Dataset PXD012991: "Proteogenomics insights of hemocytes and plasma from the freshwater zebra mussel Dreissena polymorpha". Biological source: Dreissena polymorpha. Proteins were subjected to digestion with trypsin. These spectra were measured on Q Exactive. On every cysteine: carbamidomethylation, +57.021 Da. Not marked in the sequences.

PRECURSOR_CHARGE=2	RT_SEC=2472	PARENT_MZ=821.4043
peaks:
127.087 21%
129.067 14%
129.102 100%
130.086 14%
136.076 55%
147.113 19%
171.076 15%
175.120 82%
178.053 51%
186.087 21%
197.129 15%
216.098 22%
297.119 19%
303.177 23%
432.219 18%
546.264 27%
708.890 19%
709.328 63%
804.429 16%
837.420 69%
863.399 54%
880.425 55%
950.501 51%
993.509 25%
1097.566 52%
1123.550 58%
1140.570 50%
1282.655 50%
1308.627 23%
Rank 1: [Carbamyl]-TSQGQFIKYNEQR
Reliability: toss-up
Other possibilities: TSQGQFIK[Carbamyl]YNEQR (long shot)
The site of the modification is ambiguous.
Observed mass: 1640.794 Da
Annotated peaks for the leading candidate:
  175.120 y1
  303.177 y2
  432.219 y3
  546.264 y4
  709.328 y5
  837.420 y6
  950.501 y7
  1097.566 y8
  1282.655 y10
  186.087 int(QG)
  216.098 int(SQ)
  136.076 imm Y